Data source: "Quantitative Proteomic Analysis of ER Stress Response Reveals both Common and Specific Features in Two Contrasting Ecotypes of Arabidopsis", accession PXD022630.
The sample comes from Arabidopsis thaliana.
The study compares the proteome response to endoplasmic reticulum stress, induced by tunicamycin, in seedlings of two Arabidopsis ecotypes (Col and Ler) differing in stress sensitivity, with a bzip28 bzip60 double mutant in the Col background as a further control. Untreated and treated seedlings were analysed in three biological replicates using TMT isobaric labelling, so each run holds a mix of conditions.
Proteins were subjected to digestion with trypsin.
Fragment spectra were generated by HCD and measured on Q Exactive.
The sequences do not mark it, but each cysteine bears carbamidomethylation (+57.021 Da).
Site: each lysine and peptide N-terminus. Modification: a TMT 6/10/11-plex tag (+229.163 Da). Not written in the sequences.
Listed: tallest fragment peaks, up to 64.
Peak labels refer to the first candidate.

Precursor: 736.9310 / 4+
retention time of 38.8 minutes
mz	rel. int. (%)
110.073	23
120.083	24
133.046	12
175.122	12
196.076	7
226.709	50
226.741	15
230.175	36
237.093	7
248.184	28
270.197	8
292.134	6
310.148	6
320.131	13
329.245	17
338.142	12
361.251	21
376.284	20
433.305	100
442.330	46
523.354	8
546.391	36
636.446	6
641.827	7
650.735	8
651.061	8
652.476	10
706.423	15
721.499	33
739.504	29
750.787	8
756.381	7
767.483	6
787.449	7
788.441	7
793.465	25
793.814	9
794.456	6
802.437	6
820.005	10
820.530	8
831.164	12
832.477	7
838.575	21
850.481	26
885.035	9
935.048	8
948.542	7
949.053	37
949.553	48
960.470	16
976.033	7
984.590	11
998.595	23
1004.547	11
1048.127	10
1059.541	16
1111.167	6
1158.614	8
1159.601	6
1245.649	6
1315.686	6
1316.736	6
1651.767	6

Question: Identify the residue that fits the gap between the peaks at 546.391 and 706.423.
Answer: The distance between the peaks is 160.032, which fits the residue mass of cysteine (C) with carbamidomethylation, 160.031.

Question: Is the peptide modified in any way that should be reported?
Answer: No, none.

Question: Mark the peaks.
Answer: [(133.046, "imm. C(cam)"), (230.175, "whole tag"), (329.245, "b1"), (376.284, "y1"), (433.305, "y2"), (442.330, "b2"), (546.391, "y3"), (652.476, "b4"), (706.423, "y4"), (721.499, "b5-H2O"), (739.504, "b5"), (793.465, "y5"), (794.456, "y5 13C"), (820.005, "b12(2+)"), (832.477, "y6-H2O"), (838.575, "b6"), (850.481, "y6"), (949.053, "b14(2+)"), (949.553, "y7"), (976.033, "y14(2+)"), (998.595, "b15(2+)"), (1004.547, "y15(2+)"), (1048.127, "b16(2+)")]

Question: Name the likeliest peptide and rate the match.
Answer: VLPISVVGGDKDEEVVGSCLGK (prob. 99%)

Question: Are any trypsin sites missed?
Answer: 1, on the C-terminal side of K11.

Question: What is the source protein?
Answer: (thale cress) hypothetical protein (AT9943_LOCUS3133, A0A7G2E0N8), residues 82 to 103 (other genes whose proteins hold it: 3).

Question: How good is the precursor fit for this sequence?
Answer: The calculated m/z equals 736.9213; accordingly, the error equals +13.2 ppm.